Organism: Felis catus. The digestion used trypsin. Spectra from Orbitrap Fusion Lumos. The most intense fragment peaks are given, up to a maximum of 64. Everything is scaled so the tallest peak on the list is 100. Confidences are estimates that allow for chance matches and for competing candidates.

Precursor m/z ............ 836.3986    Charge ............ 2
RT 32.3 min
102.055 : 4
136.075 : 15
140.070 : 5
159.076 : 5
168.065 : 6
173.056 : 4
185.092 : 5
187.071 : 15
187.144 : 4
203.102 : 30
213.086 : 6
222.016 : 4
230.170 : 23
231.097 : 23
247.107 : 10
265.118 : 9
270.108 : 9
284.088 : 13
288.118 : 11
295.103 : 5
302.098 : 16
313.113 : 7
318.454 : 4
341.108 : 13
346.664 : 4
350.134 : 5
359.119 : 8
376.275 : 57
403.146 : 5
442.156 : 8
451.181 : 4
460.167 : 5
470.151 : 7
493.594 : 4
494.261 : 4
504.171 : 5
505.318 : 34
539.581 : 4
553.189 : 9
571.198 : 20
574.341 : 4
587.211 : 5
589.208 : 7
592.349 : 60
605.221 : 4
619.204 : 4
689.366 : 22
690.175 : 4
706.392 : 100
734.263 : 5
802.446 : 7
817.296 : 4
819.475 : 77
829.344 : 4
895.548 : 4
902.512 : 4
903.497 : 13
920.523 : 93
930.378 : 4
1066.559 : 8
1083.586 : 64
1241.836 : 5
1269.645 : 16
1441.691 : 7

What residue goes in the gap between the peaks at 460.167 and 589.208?
The observed gap, 129.041, agrees with the residue mass of glutamate (E), 129.043.

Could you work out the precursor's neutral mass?
From (m/z − 1.00728) × 2 we get 1670.783 Da.

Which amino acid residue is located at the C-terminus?
The residue is lysine (K).

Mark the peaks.
376.275: y1+ | 505.318: y2+ | 592.349: y3+ | 706.392: y4+ | 819.475: y5+ | 920.523: y6+ | 1083.586: y7+ | 1269.645: y9+ | 1441.691: y11+ | 231.097: b2+ | 288.118: b3+ | 403.146: b4+ | 460.167: b5+ | 589.208: b6+ | 574.341: y3-H2O+ | 689.366: y4-NH3+ | 802.446: y5-NH3+ | 902.512: y6-H2O+ | 903.497: y6-NH3+ | 1066.559: y7-NH3+ | 213.086: b2-H2O+ | 270.108: b3-H2O+ | 442.156: b5-H2O+ | 571.198: b6-H2O+ | 734.263: b7-H2O+ | 203.102: a2+ | 159.076: internal-EG-CO | 173.056: internal-GD | 187.071: internal-EG | 247.107: internal-YT-H2O | 265.118: internal-YT | 284.088: internal-EGD-H2O | 302.098: internal-EGD | 350.134: internal-GEY | 359.119: internal-EGDG | 451.181: internal-GEYT | 102.055: imm E | 136.075: imm Y | 230.170: whole tag

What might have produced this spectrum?
TEGDGEYTLNSEK[TMT6plex]
Assignment confidence: 0.99
Other candidates: -

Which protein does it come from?
Haptoglobin (E3UTY9), residues 60 to 72 (not unique: other genes encoding it, 1).

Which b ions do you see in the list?
b2, b3, b4, b5 and b6.

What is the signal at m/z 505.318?
Ion y2+ is the peak at m/z 505.318: the last 2 residues (EK), charge 1+.